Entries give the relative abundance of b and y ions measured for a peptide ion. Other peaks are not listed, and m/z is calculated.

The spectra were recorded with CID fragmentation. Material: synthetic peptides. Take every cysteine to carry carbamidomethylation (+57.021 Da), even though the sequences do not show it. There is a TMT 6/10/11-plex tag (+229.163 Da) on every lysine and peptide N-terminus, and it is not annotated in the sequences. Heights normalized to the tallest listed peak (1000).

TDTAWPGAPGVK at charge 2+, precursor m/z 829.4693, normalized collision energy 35
(331.218, 20) = b1;(376.276, 150) = y1;(427.768, 10) = y7^2;(446.245, 230) = b2;(475.344, 30) = y2;(532.366, 30) = y3;(547.292, 130) = b3;(618.330, 400) = b4
(629.418, 730) = y4;(700.456, 80) = y5;(757.477, 80) = y6;(804.409, 640) = b5;(854.530, 1000) = y7;(901.462, 20) = b6;(958.483, 70) = b7;(1029.520, 270) = b8
(1040.609, 150) = y8;(1111.646, 40) = y9;(1183.594, 10) = b10;(1212.694, 100) = y10;(1282.663, 40) = b11;(1327.721, 20) = y11

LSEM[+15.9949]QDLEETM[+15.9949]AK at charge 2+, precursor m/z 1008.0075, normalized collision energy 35
(559.329, 333) = b3;(949.450, 1000) = b6;(1066.565, 667) = y7;(1191.576, 333) = b8

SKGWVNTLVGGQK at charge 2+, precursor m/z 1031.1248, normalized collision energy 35
(376.276, 220) = y1;(504.334, 80) = y2;(561.356, 200) = y3;(565.840, 20) = b6^2;(616.364, 110) = b7^2;(618.377, 1000) = y4;(672.906, 130) = b8^2;(674.460, 220) = b2
(717.446, 450) = y5;(722.440, 90) = b9^2;(731.482, 180) = b3;(750.951, 40) = b10^2;(779.461, 40) = b11^2;(830.530, 220) = y6;(843.491, 100) = b12^2;(873.027, 300) = y12^2
(917.561, 410) = b4;(931.577, 280) = y7;(1016.629, 250) = b5;(1045.620, 350) = y8;(1130.672, 310) = b6;(1144.689, 280) = y9;(1231.720, 230) = b7;(1330.768, 100) = y10
(1344.804, 470) = b8;(1387.790, 270) = y11;(1443.872, 720) = b9;(1500.894, 150) = b10;(1557.915, 90) = b11;(1685.974, 170) = b12;(1745.047, 30) = y12

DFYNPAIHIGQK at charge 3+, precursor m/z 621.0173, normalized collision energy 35
(345.197, 10) = b1;(376.276, 90) = y1;(462.795, 10) = y6^2;(492.266, 20) = b2;(504.334, 90) = y2;(546.840, 20) = y8^2;(561.356, 1000) = y3;(594.306, 320) = b8^2
(650.848, 230) = b9^2;(655.329, 30) = b3;(674.440, 430) = y4;(679.359, 60) = b10^2;(743.388, 30) = b11^2;(758.927, 20) = y11^2;(769.372, 290) = b4;(811.499, 250) = y5
(924.583, 40) = y6;(937.462, 220) = b6;(1050.546, 450) = b7

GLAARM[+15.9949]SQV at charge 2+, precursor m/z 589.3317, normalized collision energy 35
(287.192, 119) = b1;(349.729, 214) = b5^2;(400.276, 214) = b2;(423.247, 71) = b6^2;(466.763, 190) = b7^2;(471.313, 190) = b3;(480.212, 71) = y4;(530.792, 1000) = b8^2
(542.350, 214) = b4;(698.451, 143) = b5;(707.350, 95) = y6;(778.388, 119) = y7;(932.518, 24) = b7

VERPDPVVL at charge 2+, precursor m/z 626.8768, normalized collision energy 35
(231.170, 10) = y2;(329.239, 10) = b1;(413.735, 1000) = b5^2;(427.292, 50) = y4;(458.281, 30) = b2;(511.795, 90) = b7^2;(561.329, 170) = b8^2;(614.382, 20) = b3
(826.462, 170) = b5;(924.515, 10) = y8;(1022.583, 20) = b7

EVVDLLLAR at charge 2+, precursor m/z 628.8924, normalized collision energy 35
(246.156, 10) = y2;(359.240, 160) = y3;(458.281, 100) = b2;(472.324, 20) = y4;(557.350, 70) = b3;(585.408, 1000) = y5;(672.377, 960) = b4;(700.435, 60) = y6
(785.461, 230) = b5;(799.504, 100) = y7;(898.572, 400) = y8;(1011.629, 110) = b7;(1082.666, 70) = b8

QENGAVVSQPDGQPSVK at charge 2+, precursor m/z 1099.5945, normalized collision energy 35
(358.229, 40) = b1;(376.276, 180) = y1;(475.344, 60) = y2;(487.271, 100) = b2;(562.376, 30) = y3;(601.314, 80) = b3;(658.336, 130) = b4;(659.429, 790) = y4
(729.373, 340) = b5;(770.930, 30) = y13^2;(787.488, 10) = y5;(799.441, 20) = y14^2;(828.441, 520) = b6;(844.509, 1000) = y6;(856.462, 80) = y15^2;(927.510, 550) = b7
(959.536, 30) = y7;(1014.542, 200) = b8;(1056.589, 790) = y8;(1142.600, 500) = b9;(1184.647, 40) = y9;(1239.653, 10) = b10;(1271.679, 360) = y10;(1354.680, 650) = b11
(1370.748, 220) = y11;(1411.702, 30) = b12;(1469.816, 70) = y12;(1539.760, 300) = b13;(1540.853, 180) = y13;(1597.875, 40) = y14;(1711.918, 40) = y15;(1723.845, 10) = b15
(1822.913, 70) = b16;(1840.960, 30) = y16

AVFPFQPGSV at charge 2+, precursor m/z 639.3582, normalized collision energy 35
(205.118, 10) = y2;(359.193, 720) = y4;(400.276, 20) = b2;(487.251, 30) = y5;(547.344, 70) = b3;(731.372, 50) = y7;(791.465, 50) = b5;(878.441, 30) = y8
(919.524, 1000) = b6